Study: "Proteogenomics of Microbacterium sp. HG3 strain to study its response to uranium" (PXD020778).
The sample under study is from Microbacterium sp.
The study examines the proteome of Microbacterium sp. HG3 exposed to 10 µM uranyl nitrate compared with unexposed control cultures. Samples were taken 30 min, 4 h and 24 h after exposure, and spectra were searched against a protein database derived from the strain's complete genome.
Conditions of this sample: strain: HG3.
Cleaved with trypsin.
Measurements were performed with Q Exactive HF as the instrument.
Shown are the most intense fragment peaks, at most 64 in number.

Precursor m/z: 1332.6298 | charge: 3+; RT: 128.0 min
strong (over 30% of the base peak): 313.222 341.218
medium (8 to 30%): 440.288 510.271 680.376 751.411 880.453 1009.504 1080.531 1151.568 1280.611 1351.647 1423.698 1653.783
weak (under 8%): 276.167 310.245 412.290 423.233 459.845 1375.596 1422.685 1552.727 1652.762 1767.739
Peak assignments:
y2 +TR: 276.17
y3 +F: 423.23
y4 +S: 510.27
y6 +GL: 680.38
y7 +A: 751.41
y8 +E: 880.45
y9 +E: 1009.50
y10 +A: 1080.53
y11 +A: 1151.57
y12 +E: 1280.61
y13 +A: 1351.65
y14 +A: 1422.69
y16 +TE: 1652.76
b4: 341.22
b5 +V: 440.29
a4: 313.22
a5: 412.29
y14 13C: 1423.70
Rank 1: AVAVVPVGFM(ox)SDHM(ox)EVLWDLDTEAAEAAEEAGLSFTR (prob. 90%)
Modified residues: oxidation on M10 and oxidation on M14
Formula: C175H267N43O60S2
Theoretical neutral mass: 3994.8605 Da
Bond coverage: 15 of 36
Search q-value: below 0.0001
Precursor neutral mass: 3994.868 Da